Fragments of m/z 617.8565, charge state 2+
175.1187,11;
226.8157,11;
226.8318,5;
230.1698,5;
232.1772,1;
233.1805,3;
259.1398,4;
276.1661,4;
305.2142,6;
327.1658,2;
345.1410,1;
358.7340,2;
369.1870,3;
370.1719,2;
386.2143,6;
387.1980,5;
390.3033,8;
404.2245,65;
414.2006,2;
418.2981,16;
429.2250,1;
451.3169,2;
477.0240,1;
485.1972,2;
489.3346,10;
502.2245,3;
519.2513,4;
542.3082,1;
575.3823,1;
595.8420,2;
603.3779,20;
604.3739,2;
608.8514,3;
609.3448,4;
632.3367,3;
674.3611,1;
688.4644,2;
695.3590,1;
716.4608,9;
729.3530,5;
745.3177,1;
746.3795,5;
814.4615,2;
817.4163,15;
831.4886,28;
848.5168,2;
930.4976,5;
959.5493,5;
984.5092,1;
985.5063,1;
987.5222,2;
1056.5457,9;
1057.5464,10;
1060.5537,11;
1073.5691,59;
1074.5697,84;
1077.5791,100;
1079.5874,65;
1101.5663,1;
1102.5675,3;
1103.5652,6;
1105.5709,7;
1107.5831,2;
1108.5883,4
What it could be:
1. [TMTpro]-LANLDQTR [99%]
Molecular formula: C46[13C]7H92N14[15N]2O17
Calculated mass: 1233.7002 Da
Mass error: -1.4 ppm
Intensity explained: 37%
Bond coverage: 7 of 7
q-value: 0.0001
Species: Bdellovibrio bacteriovorus
Observed mass: 1233.698 Da
Order not shown by the fragments: none
Peak annotations: 175.1187 (y1) | 259.1398 (y2-NH3) | 276.1661 (y2) | 305.2142 (intact tag) | 345.1410 (int. DQT) | 386.2143 (y3-H2O) | 387.1980 (y3-NH3) | 390.3033 (a1) | 404.2245 (y3) | 414.2006 (int. ANLD) | 418.2981 (b1) | 489.3346 (b2) | 502.2245 (y4-NH3) | 519.2513 (y4) | 575.3823 (a3) | 603.3779 (b3) | 608.8514 (precursor-H2O^2+) | 609.3448 (precursor-NH3^2+) | 632.3367 (y5) | 688.4644 (a4) | 716.4608 (b4) | 729.3530 (y6-NH3) | 746.3795 (y6) | 814.4615 (b5-NH3) | 817.4163 (y7) | 831.4886 (b5) | 959.5493 (b6)

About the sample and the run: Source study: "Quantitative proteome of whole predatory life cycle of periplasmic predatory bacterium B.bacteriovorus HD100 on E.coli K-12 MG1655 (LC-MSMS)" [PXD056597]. The sample was obtained from Bdellovibrio bacteriovorus HD100. Conditions of this sample: strain: HD100 and K-12 MG1655; material: cell pellet; genotype: wild type; medium: Ca/HEPES buffer. Proteins were cut into peptides with trypsin. The data come from Orbitrap Fusion Lumos.